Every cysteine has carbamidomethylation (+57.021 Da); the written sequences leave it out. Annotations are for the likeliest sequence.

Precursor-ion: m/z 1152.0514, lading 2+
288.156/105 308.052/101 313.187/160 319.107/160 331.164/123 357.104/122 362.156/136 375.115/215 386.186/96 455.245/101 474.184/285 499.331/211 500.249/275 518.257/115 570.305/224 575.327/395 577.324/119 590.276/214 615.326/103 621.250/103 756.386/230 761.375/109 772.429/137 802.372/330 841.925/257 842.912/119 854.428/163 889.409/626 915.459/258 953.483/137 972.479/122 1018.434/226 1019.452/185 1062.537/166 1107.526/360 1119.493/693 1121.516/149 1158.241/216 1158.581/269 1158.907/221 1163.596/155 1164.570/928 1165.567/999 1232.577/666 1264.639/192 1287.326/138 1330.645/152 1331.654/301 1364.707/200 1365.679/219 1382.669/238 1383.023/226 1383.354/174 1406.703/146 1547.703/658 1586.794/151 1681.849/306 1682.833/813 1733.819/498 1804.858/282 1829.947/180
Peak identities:
  802.372 y7
  889.409 y8 +S
  1018.434 y9 +E
  1119.493 y10 +T
  1232.577 y11 +L
  1331.654 y12 +V
  1547.703 y14 +SE
  1733.819 y15 +W
  1804.858 y16 +A
  313.187 b3 +LAQ
  570.305 b5 +WA
  756.386 b6 +W
  386.186 int(AQW)
Putative peptide: LAQWAWSEVLTESPDSEQAR
Conf.: 99%
Competing matches: n/a
Molecular formula: C101H151N27O35 | Monoisotopic mass: 2302.0866 Da | Matched intensity: 31% | Bonds covered: 10 of 19 | Protein's organism: Myxococcus xanthus | Observed mass: 2302.088 Da

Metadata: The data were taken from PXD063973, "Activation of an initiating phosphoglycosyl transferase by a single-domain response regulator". The sample was sourced from Myxococcus xanthus DK 1622. Sample details: strain: DK1622 background; material: cells. Enzyme: trypsin. Which instrument and fragmentation? Orbitrap Exploris 480 and HCD.